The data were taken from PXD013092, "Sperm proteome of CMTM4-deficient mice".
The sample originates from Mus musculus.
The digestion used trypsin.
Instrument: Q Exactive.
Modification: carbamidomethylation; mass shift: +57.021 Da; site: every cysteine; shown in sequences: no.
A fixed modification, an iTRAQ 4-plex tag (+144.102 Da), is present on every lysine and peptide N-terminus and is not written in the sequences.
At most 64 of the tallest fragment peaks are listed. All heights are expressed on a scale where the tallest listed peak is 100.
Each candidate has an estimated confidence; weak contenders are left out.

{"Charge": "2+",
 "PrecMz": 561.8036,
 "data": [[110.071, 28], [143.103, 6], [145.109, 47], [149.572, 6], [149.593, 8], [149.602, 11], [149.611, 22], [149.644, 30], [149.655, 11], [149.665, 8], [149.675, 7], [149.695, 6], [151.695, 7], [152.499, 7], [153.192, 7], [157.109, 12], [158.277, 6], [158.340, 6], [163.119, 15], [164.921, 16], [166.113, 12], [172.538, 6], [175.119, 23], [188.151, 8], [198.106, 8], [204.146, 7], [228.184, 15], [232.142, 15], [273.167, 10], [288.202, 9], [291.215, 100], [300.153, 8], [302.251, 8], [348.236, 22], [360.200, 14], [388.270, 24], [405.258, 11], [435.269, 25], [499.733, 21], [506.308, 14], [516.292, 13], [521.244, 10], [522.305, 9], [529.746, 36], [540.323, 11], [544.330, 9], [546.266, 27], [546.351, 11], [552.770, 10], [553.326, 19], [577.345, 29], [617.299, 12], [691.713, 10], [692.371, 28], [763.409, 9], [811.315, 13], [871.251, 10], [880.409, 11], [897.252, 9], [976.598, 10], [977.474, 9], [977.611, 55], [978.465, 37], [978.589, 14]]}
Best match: SQEAGASGK (very likely, 85%); else SQEGAASGK (long shot, 15%)
Molecular formula: C40[13C]6H79N13[15N]2O17 | Monoisotopic mass: 1121.5920 Da | Error: +0.5 ppm | Intensity explained: 25% | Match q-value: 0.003 | From protein: Isoform 2 of Centrosomal protein of 170 kDa (Cep170, Q6A065-2) | Residues the ladder does not order: E3-G5
What each peak is for the first candidate: [(145.109, "cleaved tag"), (204.146, "a1"), (232.142, "b1"), (291.215, "y1"), (348.236, "y2"), (360.200, "b2"), (435.269, "y3"), (506.308, "y4"), (617.299, "b5"), (763.409, "y7")]